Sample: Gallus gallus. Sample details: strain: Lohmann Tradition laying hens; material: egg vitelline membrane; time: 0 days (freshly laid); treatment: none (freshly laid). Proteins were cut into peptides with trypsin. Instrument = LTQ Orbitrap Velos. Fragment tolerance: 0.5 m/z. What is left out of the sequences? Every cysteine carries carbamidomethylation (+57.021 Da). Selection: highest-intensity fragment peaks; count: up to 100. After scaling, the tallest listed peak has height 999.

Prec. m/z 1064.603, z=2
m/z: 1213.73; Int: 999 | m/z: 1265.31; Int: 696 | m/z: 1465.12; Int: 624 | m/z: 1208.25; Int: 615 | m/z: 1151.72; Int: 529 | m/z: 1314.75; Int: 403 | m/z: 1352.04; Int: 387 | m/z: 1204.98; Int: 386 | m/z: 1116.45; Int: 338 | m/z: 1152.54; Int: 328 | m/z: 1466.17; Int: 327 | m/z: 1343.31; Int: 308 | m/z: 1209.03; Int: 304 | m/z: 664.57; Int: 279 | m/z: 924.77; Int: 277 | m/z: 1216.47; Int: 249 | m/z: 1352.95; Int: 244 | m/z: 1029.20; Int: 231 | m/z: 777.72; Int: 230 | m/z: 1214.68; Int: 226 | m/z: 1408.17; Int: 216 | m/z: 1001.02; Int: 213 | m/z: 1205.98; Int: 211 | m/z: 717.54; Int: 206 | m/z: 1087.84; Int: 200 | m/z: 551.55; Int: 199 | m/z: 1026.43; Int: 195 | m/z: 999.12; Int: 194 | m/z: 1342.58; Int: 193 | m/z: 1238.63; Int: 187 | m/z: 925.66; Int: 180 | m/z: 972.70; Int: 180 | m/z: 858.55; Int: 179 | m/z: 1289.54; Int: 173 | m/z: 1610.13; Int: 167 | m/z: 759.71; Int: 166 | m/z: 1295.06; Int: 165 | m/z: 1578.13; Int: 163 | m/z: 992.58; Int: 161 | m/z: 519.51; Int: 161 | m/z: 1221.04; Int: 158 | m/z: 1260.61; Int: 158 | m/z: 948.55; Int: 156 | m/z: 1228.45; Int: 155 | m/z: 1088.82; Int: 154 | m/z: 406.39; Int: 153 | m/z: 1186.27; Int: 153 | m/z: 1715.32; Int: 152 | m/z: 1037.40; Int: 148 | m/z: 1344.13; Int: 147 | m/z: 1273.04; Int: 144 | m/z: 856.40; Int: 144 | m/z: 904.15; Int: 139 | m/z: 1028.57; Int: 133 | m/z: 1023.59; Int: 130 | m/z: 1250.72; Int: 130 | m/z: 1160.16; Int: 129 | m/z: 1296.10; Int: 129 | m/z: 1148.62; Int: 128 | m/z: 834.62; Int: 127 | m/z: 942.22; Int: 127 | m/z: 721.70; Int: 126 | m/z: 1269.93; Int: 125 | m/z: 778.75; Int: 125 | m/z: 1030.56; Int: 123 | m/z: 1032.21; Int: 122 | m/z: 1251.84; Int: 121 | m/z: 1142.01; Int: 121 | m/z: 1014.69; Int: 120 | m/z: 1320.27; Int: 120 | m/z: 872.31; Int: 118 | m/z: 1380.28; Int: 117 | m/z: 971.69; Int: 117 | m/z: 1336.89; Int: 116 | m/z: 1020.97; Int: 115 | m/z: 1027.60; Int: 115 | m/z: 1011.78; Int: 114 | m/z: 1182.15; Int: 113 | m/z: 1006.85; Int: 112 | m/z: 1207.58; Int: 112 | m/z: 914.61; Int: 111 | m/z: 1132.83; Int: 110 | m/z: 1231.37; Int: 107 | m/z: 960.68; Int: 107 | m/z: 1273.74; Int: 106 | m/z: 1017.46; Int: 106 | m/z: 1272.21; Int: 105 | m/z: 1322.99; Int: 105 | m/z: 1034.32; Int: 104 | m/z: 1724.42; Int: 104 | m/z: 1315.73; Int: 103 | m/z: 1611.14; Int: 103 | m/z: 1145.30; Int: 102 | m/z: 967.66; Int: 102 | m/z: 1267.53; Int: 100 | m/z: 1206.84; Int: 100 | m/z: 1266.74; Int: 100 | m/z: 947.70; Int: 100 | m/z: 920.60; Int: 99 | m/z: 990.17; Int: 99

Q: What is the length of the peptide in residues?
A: Residues: 19.

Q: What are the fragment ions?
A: 406.39 y4 | 519.51 y5 | 551.55 b5 | 664.57 b6 | 721.70 y7 | 759.71 b7-H2O | 777.72 b7 | 778.75 b7 13C | 834.62 y8 | 924.77 b8 | 925.66 b8 13C | 947.70 y9 | 1204.98 y11 | 1205.98 y11 13C | 1295.06 b11 | 1296.10 b11 13C | 1352.04 y12 | 1352.95 y12 13C | 1408.17 b12 | 1465.12 y13 | 1466.17 y13 13C | 1578.13 y14 | 1610.13 b14 | 1611.14 b14 13C | 1715.32 y15

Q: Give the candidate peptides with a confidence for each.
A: SVNIHLLFKELLSDITASK - confident

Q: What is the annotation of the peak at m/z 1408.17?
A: That peak, m/z 1408.17, is b12: the first 12 residues (SVNIHLLFKELL), charge 1+.

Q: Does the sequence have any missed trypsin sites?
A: Missed after K9; count 1.

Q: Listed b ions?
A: b5, b6, b7, b8, b11, b12 and b14.